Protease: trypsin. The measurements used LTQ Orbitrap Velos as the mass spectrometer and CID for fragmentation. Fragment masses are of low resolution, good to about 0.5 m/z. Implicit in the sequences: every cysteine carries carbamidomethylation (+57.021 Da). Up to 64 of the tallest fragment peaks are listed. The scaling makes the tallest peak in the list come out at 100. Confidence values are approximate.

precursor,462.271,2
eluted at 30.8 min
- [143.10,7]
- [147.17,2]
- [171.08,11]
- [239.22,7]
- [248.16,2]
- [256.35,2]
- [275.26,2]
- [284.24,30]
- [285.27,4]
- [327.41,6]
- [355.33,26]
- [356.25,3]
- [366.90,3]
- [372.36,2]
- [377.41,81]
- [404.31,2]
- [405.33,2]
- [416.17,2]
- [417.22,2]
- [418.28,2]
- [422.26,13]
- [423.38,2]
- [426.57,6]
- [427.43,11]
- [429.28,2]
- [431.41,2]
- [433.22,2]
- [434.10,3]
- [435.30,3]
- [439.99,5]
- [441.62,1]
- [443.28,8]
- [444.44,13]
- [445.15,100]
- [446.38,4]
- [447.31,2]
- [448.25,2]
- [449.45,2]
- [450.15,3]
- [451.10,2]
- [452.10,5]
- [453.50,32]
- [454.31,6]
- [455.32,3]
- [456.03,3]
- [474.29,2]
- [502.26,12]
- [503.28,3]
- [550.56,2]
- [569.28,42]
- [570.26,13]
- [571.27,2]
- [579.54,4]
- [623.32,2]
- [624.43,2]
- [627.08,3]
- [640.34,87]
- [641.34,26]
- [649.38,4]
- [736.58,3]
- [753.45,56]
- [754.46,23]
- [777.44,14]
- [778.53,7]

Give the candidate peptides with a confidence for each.
GLIAFFQK
Confidence in the match: 99%

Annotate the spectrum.
143.10 -> a2, 171.08 -> b2, 284.24 -> b3, 355.33 -> b4, 356.25 -> b4+i, 377.41 -> y6^2, 404.31 -> y3-H2O, 422.26 -> y3, 423.38 -> y3+i, 453.50 -> p-H2O^2, 474.29 -> a5, 502.26 -> b5, 503.28 -> b5+i, 569.28 -> y4, 570.26 -> y4+i, 640.34 -> y5, 641.34 -> y5+i, 649.38 -> b6, 753.45 -> y6, 754.46 -> y6+i, 777.44 -> b7, 778.53 -> b7+i

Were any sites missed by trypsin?
There are none.

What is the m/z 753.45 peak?
mz=753.45; ion=y6; description=the last 6 residues (IAFFQK), charge 1+